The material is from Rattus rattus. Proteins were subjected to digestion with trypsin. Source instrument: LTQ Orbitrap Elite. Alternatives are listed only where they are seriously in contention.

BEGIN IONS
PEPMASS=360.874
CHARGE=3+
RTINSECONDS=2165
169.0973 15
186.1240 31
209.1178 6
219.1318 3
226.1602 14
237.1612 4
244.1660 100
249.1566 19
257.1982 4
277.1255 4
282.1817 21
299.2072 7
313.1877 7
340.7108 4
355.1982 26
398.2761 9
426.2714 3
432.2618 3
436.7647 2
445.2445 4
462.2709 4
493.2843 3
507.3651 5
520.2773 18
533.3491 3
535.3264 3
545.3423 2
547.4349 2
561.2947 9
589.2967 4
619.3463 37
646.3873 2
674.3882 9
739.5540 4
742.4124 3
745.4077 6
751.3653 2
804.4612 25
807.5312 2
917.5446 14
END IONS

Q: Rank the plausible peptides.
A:
  YLK[Carbamidomethyl]VFEPK: 85%

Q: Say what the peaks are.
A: 244.17 (y2); 249.16 (a2); 299.21 (internal-LK[Carbamidomethyl]); 355.20 (parent-NH3+++); 398.28 (internal-LK[Carbamidomethyl]V); 432.26 (internal-K[Carbamidomethyl]VF); 445.24 (b3-NH3); 462.27 (b3); 520.28 (y4); 545.34 (internal-LK[Carbamidomethyl]VF); 619.35 (y5); 804.46 (y6); 917.54 (y7)